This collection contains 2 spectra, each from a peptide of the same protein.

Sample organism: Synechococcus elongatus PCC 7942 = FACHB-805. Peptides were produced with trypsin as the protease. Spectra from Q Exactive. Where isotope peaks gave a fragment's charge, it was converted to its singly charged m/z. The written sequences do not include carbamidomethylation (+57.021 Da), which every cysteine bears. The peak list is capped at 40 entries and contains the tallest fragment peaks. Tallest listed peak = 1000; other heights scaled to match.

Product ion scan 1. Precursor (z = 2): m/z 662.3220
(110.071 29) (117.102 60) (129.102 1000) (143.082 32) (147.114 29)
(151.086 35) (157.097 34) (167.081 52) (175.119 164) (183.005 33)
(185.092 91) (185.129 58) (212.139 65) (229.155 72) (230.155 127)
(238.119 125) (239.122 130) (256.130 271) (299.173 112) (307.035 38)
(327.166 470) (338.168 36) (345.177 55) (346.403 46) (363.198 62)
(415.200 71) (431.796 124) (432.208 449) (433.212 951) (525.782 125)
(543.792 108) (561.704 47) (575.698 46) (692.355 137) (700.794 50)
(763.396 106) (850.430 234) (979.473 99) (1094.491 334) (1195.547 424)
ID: KTDESATVETSR
Probability: 0.99
Fragment annotation:
(110.071 29)(unassigned) (117.102 60)(unassigned) (129.102 1000)(unassigned) (143.082 32)(unassigned) (147.114 29)(unassigned)
(151.086 35)(unassigned) (157.097 34)(unassigned) (167.081 52)(unassigned) (175.119 164)(y(1)+) (183.005 33)(unassigned)
(185.092 91)(unassigned) (185.129 58)(unassigned) (212.139 65)(b(2)-H2O+) (229.155 72)(unassigned) (230.155 127)(unassigned)
(238.119 125)(unassigned) (239.122 130)(unassigned) (256.130 271)(unassigned) (299.173 112)(unassigned) (307.035 38)(unassigned)
(327.166 470)(b(3)-H2O+) (338.168 36)(y(6)-NH3++) (345.177 55)(b(3)+) (346.403 46)(unassigned) (363.198 62)(y(3)+)
(415.200 71)(unassigned) (431.796 124)(unassigned) (432.208 449)(unassigned) (433.212 951)(unassigned) (525.782 125)(unassigned)
(543.792 108)(unassigned) (561.704 47)(unassigned) (575.698 46)(unassigned) (692.355 137)(y(6)+) (700.794 50)(unassigned)
(763.396 106)(y(7)+) (850.430 234)(y(8)+) (979.473 99)(y(9)+) (1094.491 334)(y(10)+) (1195.547 424)(y(11)+)

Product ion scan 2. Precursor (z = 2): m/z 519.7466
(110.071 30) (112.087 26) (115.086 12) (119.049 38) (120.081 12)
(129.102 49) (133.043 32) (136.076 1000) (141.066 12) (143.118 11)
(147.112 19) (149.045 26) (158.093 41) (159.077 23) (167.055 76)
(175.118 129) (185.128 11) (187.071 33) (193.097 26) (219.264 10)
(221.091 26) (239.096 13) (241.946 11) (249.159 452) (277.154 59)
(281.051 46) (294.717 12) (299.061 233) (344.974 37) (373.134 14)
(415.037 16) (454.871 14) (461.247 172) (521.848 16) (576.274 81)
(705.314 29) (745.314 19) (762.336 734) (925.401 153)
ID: LYGEDAQSR
Probability: 0.99
Fragment annotation:
(110.071 30)(unassigned) (112.087 26)(R-NH3 immonium) (115.086 12)(unassigned) (119.049 38)(unassigned) (120.081 12)(unassigned)
(129.102 49)(unassigned) (133.043 32)(unassigned) (136.076 1000)(Y immonium) (141.066 12)(unassigned) (143.118 11)(unassigned)
(147.112 19)(unassigned) (149.045 26)(unassigned) (158.093 41)(y(1)-NH3+) (159.077 23)(int(GE-CO)) (167.055 76)(unassigned)
(175.118 129)(y(1)+) (185.128 11)(unassigned) (187.071 33)(int(GE)) (193.097 26)(int(YG-CO)) (219.264 10)(unassigned)
(221.091 26)(int(YG)) (239.096 13)(unassigned) (241.946 11)(unassigned) (249.159 452)(a(2)+) (277.154 59)(b(2)+)
(281.051 46)(unassigned) (294.717 12)(unassigned) (299.061 233)(unassigned) (344.974 37)(unassigned) (373.134 14)(int(GEDA))
(415.037 16)(unassigned) (454.871 14)(unassigned) (461.247 172)(y(4)+) (521.848 16)(unassigned) (576.274 81)(y(5)+)
(705.314 29)(y(6)+) (745.314 19)(y(7)-NH3+) (762.336 734)(y(7)+) (925.401 153)(y(8)+)

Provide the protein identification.
Valine--tRNA ligase (valS, Q5N3J4, Synechococcus sp.).

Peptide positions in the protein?
KTDESATVETSR (587-598), LYGEDAQSR (685-693).

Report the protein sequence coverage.
They cover 21 of 909 residues (2%).